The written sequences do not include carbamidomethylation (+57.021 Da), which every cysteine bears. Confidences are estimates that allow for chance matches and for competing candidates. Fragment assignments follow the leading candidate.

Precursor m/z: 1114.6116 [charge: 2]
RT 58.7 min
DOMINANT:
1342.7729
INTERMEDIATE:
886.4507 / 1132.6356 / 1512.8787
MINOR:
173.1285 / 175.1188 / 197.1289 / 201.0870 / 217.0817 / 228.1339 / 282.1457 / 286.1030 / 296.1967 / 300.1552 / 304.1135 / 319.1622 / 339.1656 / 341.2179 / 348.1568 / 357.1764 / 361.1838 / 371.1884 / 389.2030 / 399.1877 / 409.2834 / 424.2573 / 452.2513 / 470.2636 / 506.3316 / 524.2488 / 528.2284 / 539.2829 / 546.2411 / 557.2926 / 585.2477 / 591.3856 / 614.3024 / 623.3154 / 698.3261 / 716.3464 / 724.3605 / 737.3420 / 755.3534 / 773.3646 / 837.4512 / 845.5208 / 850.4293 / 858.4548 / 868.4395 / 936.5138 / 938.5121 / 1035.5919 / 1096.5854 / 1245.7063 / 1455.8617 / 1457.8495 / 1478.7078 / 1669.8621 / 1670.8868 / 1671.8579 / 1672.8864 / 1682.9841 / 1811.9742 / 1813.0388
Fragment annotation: 175.1188 = y1 +R, 361.1838 = y3 +AD, 524.2488 = y4 +Y, 623.3154 = y5 +V, 724.3605 = y6 +T, 837.4512 = y7 +I, 936.5138 = y8 +V, 1035.5919 = y9 +V, 1132.6356 = y10 +P, 1342.7729 = y12 +PI, 1455.8617 = y13 +L, 1512.8787 = y14 +G, 1682.9841 = y15 +K(ac), 217.0817 = b2 +TD, 304.1135 = b3 +S, 546.2411 = b5 +IE, 716.3464 = b6 +K(ac), 773.3646 = b7 +G, 886.4507 = b8 +L, 1096.5854 = b10 +PI, 286.1030 = b3-H2O, 399.1877 = b4-H2O, 528.2284 = b5-H2O, 755.3534 = b7-H2O, 868.4395 = b8-H2O, 858.4548 = a8, 197.1289 = internal PV, 228.1339 = internal K(ac)G, 282.1457 = internal EK(ac)-H2O, 296.1967 = internal PVV, 300.1552 = internal EK(ac), 339.1656 = internal EK(ac)G-H2O, 341.2179 = internal K(ac)GL, 357.1764 = internal EK(ac)G, 409.2834 = internal IPVV, 470.2636 = internal IEK(ac)G, 506.3316 = internal PIPVV
Peptide call: TDSIEK(ac)GLPIPVVITVYADR - probable, 90%
Formula: C101H166N24O32; Calculated monoisotopic mass: 2227.2100 Da; Bonds covered: 15 of 19; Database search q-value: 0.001

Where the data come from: Recorded for this sample: method: data-dependent acquisition. Digested with trypsin. Peptides were fragmented with HCD.